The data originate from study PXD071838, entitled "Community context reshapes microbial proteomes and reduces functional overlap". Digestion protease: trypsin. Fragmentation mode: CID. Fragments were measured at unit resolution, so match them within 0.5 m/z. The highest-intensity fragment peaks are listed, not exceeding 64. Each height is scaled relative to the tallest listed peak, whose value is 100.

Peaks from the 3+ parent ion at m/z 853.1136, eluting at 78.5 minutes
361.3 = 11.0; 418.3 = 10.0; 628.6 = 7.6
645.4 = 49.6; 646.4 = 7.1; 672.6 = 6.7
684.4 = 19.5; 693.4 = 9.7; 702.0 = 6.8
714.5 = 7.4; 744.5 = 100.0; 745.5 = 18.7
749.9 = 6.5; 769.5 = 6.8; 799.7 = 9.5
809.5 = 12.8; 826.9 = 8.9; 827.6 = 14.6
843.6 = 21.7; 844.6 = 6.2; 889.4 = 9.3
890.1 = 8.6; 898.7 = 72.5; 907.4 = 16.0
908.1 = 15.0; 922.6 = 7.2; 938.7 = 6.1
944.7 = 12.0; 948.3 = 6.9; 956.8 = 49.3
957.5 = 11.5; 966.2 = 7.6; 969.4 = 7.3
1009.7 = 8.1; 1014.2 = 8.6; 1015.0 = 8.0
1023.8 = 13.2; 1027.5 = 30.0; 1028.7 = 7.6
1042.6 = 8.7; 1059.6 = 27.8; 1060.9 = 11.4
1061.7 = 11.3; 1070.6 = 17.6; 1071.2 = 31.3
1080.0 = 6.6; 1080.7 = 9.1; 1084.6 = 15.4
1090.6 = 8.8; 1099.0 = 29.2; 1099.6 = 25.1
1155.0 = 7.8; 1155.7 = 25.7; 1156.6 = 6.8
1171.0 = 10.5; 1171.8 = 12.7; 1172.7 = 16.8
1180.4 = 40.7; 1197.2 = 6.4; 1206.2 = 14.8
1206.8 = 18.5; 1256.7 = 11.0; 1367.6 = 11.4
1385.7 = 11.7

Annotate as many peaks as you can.
361.3 -> y3, 418.3 -> y4, 645.4 -> y6, 744.5 -> y7, 843.6 -> y8, 944.7 -> y9, 1059.6 -> y10, 1172.7 -> y11, 702.0 -> y13^2, 922.6 -> y18^2, 966.2 -> y19^2, 1023.8 -> y20^2, 1080.0 -> y21^2, 1180.4 -> y23^2, 714.5 -> b7, 827.6 -> b8, 1027.5 -> b10, 1084.6 -> b11, 1155.7 -> b12, 1256.7 -> b13, 1385.7 -> b14, 749.9 -> b15^2, 907.4 -> b18^2, 1014.2 -> b20^2, 1070.6 -> b21^2, 1099.0 -> b22^2, 1206.2 -> b24^2, 1042.6 -> y10-NH3, 809.5 -> b8-H2O, 938.7 -> b9-H2O, 684.4 -> b14-H2O^2, 898.7 -> b18-H2O^2, 948.3 -> b19-H2O^2, 1197.2 -> b24-H2O^2, 956.8 -> b9 or b19^2, 646.4 -> y6 iso1, 745.5 -> y7 iso1, 844.6 -> y8 iso1, 1028.7 -> b10 iso1

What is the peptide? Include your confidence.
VVEALDSIEAGATEIDTVVNIGDVK - 99%

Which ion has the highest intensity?
Assignment for m/z 744.5: y7, i.e. the last 7 residues (VNIGDVK), charge 1+.

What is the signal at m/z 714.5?
The ion at m/z 714.5 is b7, corresponding to the first 7 residues (VVEALDS), charge 1+.

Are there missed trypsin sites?
No.